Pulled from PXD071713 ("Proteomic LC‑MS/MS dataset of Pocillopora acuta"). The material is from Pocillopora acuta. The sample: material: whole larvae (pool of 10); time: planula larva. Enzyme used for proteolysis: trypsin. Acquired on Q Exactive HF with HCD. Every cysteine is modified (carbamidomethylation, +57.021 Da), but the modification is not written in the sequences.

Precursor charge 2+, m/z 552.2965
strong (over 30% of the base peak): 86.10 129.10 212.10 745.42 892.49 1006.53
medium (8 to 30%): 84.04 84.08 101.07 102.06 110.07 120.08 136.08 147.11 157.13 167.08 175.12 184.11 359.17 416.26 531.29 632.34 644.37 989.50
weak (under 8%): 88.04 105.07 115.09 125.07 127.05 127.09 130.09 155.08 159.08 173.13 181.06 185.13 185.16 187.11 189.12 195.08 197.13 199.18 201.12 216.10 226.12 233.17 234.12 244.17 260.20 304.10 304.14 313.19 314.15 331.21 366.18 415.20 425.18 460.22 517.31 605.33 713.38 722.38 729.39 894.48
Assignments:
mz,ion
84.04,imm Q-NH3
86.10,imm L/I
88.04,imm D
101.07,imm Q
120.08,imm F
175.12,y1
184.11,a2
195.08,b2-NH3
212.10,b2
359.17,b3
416.26,y3
460.22,b4
531.29,y4
644.37,y5
745.42,y6
892.49,y7
989.50,y8-NH3
1006.53,y8
Candidate: PNFTIDQIR
Estimated probability: 99%
Modifications: none | Intensity explained: 58% | Bonds covered: 7 of 8 | Neutral mass: 1102.578 Da | Order not shown by the fragments: Q7-I8